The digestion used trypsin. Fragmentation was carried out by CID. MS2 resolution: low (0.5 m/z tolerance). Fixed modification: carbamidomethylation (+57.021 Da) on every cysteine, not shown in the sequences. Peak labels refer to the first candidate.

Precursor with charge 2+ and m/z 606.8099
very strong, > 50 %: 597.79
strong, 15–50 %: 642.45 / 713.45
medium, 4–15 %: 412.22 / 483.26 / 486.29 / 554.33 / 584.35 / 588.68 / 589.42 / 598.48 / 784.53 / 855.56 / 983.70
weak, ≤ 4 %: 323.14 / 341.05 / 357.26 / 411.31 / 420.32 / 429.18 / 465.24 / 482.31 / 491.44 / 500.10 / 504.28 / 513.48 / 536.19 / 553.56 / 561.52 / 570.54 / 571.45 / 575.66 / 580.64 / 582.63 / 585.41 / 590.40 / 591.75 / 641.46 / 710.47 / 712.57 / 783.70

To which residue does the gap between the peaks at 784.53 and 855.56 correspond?
Spacing 71.03 -> alanine (A), residue mass 71.04.

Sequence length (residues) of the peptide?
12 residues long.

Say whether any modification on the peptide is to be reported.
Reportable modification: yes; a heavy SILAC label on K12.

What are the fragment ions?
{"597.79": "parent-H2O++", "713.45": "y7+", "642.45": "y6+", "483.26": "b5-NH3+", "784.53": "y8+", "412.22": "b4-NH3+", "855.56": "y9+", "554.33": "b6-NH3+", "983.70": "y10+", "486.29": "y4+", "585.41": "y5+", "571.45": "b6+", "429.18": "b4+", "357.26": "y3+", "710.47": "b8-NH3+"}

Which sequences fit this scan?
#1 QTQAAAGVEAMK(+8.01)	firm, 99%

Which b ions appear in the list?
b4 and b6.

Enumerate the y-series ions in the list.
y3, y4, y5, y6, y7, y8, y9 and y10.

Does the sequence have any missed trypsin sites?
No, none.